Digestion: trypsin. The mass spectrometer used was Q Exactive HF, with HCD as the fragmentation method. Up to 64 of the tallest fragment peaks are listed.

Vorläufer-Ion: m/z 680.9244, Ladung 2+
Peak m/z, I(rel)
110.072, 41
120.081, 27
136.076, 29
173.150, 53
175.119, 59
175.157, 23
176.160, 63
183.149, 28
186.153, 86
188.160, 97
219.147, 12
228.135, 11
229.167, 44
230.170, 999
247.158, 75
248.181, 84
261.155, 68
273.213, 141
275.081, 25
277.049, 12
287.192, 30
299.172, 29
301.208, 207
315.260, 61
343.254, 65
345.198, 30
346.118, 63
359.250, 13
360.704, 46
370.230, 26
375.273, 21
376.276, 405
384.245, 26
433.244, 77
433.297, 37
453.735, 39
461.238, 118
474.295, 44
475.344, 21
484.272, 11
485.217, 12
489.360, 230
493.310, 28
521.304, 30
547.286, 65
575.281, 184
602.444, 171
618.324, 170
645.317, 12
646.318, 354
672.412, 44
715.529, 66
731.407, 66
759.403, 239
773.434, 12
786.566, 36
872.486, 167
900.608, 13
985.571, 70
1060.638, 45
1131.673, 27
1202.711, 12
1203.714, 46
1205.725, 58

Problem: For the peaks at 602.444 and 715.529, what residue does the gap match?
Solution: With a residue mass of 113.084, leucine or isoleucine (L/I) matches the gap of 113.085.

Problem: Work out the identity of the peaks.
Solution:
* 376.28 = y1+
* 489.36 = y2+
* 602.44 = y3+
* 715.53 = y4+
* 786.57 = y5+
* 900.61 = y6+
* 1060.64 = y7+
* 301.21 = b1+
* 461.24 = b2+
* 575.28 = b3+
* 646.32 = b4+
* 759.40 = b5+
* 872.49 = b6+
* 985.57 = b7+
* 359.25 = y1-NH3+
* 273.21 = a1+
* 433.24 = a2+
* 547.29 = a3+
* 618.32 = a4+
* 731.41 = a5+
* 672.41 = p-NH3++
* 275.08 = internal-C[+57.0215]N
* 299.17 = internal-NAL
* 346.12 = internal-C[+57.0215]NA
* 230.17 = tag ion

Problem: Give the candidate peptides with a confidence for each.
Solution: [+229.1629]-AC[+57.0215]NALLLK[+229.1629] (confidence 0.99)

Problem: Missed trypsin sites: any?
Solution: It has none.

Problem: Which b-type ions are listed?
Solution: b1, b2, b3, b4, b5, b6 and b7.

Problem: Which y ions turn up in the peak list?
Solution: y1, y2, y3, y4, y5, y6 and y7.